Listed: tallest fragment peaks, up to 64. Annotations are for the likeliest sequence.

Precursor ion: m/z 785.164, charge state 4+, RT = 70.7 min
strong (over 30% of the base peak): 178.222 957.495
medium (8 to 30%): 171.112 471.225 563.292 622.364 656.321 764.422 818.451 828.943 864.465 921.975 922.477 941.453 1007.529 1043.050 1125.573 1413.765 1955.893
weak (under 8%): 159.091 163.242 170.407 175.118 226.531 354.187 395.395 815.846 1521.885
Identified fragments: 175.118 is y(1)+ +R | 764.422 is y(16)++ | 828.943 is y(17)++ +E | 864.465 is y(18)++ +A | 921.975 is y(19)++ +D | 957.495 is y(20)++ +A | 941.453 is b(9)+ | 1125.573 is b(11)+ +IA | 922.477 is y(19)++ isotope
Suggested sequence: ALNEAVDEVIAVADAEGIDAGAVKGGTLEIAR (very likely)
Theoretical neutral mass: 3136.6252 Da
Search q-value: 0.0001

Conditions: Material from Mycolicibacterium smegmatis was analysed. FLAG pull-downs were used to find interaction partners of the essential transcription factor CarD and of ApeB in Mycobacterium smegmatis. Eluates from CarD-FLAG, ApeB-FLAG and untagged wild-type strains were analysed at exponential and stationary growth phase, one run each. The protein sample was treated with trypsin for digestion. Acquired on Orbitrap Fusion Lumos with HCD.